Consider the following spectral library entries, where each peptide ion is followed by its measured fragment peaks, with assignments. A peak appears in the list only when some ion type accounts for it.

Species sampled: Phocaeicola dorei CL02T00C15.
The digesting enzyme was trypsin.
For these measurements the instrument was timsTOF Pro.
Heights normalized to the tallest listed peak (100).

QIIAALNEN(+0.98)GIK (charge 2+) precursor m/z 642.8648
214.155[10] a2
242.150[16] b2
317.222[15] y3
337.221[8] b3-18
338.208[30] b3-17
355.233[11] b3
409.244[23] b4-17
426.275[9] b4
432.246[32] y4
479.297[8] b5-18
480.285[22] b5-17
497.303[11] b5
522.293[10] y10^2
561.282[20] y5
592.390[9] b6-18
593.368[10] b6-17
633.856[98] precursor-18^2
658.302[6] y6-17
675.330[79] y6
788.412[72] y7
853.485[6] b8
859.452[79] y8
912.478[5] y9-18
930.490[100] y9
951.484[6] b9-17
1026.529[5] y10-17
1043.570[74] y10
Confidence in the match: very high

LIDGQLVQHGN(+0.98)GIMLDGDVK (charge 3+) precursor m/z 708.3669
246.180[7] y2
342.203[12] b3
414.199[10] int IDGQ
418.233[13] y4
527.282[11] b5
533.256[15] y5
617.309[7] b12^2
628.805[10] y12^2
673.847[9] b13^2
684.326[7] y13-17^2
692.837[10] y13^2
742.366[12] y14^2
777.382[18] y7
798.904[10] y15^2
891.450[19] y17^2
939.954[10] y18-18^2
947.482[9] y9
948.956[100] y18^2
1005.490[8] y19^2
Confidence in the match: high